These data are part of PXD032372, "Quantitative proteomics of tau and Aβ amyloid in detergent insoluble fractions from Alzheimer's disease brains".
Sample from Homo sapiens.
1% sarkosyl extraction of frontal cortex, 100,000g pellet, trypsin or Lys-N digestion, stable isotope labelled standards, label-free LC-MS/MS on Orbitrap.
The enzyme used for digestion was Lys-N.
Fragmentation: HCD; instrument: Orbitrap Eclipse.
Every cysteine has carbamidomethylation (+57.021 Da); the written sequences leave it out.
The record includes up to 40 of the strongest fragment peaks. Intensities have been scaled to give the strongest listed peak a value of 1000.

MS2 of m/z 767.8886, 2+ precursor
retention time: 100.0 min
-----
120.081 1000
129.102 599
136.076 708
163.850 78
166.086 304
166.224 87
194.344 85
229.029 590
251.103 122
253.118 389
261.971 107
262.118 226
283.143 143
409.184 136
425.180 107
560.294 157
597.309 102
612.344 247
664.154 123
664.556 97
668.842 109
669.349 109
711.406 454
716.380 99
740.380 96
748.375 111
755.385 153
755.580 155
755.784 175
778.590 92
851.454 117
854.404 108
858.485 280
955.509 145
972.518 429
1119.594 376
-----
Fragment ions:
ion	m/z
y1	166.086
y2	253.118
b6	612.344
b7	711.406
b8	858.485
b9	972.518
b10	1119.594
b10^2	560.294
b9-NH3	955.509
internal YS	251.103
internal FN	262.118
internal FNF	409.184
internal NFY	425.180
imm(F)	120.081
imm(Y)	136.076
Candidate: KGGQQLVFNFYSF
Posterior probability: 99%
Mods: none | Error: +0.7 ppm | Share of listed intensity explained: 60% | Backbone bonds with an ion: 7 of 12 | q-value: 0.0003 | Species: Homo sapiens | Observed mass: 1533.763 Da | Order not fixed by the main ion series: K1-L6